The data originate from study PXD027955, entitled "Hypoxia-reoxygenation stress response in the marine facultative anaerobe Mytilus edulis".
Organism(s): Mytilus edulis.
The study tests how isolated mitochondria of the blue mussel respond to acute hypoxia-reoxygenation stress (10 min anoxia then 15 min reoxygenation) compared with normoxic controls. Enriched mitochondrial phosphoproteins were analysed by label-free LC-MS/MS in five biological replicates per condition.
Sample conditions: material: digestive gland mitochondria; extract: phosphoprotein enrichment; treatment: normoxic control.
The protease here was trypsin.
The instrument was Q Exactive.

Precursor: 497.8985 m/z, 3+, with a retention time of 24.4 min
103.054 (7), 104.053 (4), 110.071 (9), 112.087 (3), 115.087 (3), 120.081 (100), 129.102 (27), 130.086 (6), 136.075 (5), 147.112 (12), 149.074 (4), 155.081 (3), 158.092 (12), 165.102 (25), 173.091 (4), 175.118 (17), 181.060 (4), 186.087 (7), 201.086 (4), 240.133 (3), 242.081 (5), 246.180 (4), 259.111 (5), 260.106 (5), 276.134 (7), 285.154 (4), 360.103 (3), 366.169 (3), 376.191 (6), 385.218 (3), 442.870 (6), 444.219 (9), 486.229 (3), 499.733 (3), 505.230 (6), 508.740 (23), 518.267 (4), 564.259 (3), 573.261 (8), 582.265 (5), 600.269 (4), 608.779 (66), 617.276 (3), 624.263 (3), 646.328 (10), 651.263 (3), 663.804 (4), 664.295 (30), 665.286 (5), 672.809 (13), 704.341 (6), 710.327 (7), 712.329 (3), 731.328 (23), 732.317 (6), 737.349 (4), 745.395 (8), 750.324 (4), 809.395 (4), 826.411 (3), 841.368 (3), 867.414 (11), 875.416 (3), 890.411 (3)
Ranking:
1) FQAEERPEENSR, almost certain
PTMs: none
Explained intensity: 59%
Bonds covered: 9 of 11
Protein match: RRAS2 (MEDL_10240, A0A8S3QG56)
Organism: Mytilus edulis
Measured neutral mass: 1490.674 Da
Stretches of unproven order: P7-E8, N10-S11
Annotated peaks:
ion	m/z
y1	175.118
y3	376.191
y4	505.230
y6	731.328
y6²⁺	366.169
y7²⁺	444.219
y8²⁺	508.740
y9²⁺	573.261
y10²⁺	608.779
y11²⁺	672.809
b2	276.134
y1-NH3	158.092
y8-H2O²⁺	499.733
y9-H2O²⁺	564.259
y10-NH3²⁺	600.269
y11-H2O²⁺	663.804
y11-NH3²⁺	664.295
b2-NH3	259.111
int. AE-CO	173.091
int. AE	201.086
int. AEER	486.229
immonium R-NH3	112.087
immonium F	120.081